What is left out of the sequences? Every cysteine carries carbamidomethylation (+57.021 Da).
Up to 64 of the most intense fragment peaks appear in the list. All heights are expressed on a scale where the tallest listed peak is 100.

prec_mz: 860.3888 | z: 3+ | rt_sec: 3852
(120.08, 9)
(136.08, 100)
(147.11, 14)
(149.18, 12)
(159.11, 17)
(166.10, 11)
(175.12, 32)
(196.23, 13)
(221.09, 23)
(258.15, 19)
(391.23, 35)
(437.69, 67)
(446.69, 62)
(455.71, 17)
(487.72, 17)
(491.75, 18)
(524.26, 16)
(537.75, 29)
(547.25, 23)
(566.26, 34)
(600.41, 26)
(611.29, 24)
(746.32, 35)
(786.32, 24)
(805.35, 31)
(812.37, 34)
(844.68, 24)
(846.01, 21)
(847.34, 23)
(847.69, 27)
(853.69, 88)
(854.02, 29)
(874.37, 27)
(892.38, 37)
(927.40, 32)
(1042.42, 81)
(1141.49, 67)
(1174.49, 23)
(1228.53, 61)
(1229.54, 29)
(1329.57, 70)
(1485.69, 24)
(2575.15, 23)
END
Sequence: [Acetyl]-YGSGSGQQSVTGVTSVDDSNSYWR
Est. probability: 90%
Runners-up: nothing close
PTMs: acetylation on the N-terminus
Chemical formula: C108H159N31O43
Precursor mass error: +9.2 ppm
Source protein: Stromal cell-derived factor 2 (SDF2, Q99470)
Taxon: Homo sapiens
Observed mass: 2578.145 Da
Peak labels:
| m/z | ion |
|---|---|
| 175.12 | y1 |
| 524.26 | y3 |
| 611.29 | y4 |
| 812.37 | y6 |
| 927.40 | y7 |
| 1042.42 | y8 |
| 1141.49 | y9 |
| 1228.53 | y10 |
| 1329.57 | y11 |
| 258.15 | int. VTG |
| 136.08 | immonium Y |

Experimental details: Biological source: Homo sapiens. Digestion of the proteins employed trypsin. Spectra were acquired by HCD fragmentation.